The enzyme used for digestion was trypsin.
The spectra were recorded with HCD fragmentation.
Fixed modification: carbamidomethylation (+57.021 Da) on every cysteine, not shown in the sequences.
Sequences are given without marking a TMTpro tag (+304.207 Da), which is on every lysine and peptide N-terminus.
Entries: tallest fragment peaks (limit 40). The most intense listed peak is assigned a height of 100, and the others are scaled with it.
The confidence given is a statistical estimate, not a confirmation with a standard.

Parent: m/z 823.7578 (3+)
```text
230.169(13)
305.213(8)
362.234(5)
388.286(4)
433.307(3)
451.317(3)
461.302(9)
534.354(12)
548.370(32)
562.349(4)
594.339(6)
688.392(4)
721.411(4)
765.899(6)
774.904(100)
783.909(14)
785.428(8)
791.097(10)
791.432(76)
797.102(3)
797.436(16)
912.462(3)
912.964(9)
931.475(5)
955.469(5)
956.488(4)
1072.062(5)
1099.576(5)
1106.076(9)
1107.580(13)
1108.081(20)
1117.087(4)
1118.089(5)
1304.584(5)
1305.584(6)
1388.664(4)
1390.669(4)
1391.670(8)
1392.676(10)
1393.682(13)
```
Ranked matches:
1) GVTGS[+79.9663]QDEEDSKPK (0.98)
Precursor error: -4.1 ppm | Backbone bonds with an ion: 6 of 13 | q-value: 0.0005 | Cleavage: one end was not made by the enzyme
Fragment ions: 305.21 -> whole tag; 362.23 -> b1; 433.31 -> a2; 451.32 -> y1; 461.30 -> b2; 534.35 -> y4++; 548.37 -> y2; 562.35 -> b3; 688.39 -> b5-H3PO4; 791.10 -> prec-H3PO4+++; 912.46 -> b12-H3PO4++; 931.48 -> b7-H3PO4; 1304.58 -> b10-H3PO4; 1305.58 -> b10-H3PO4 iso1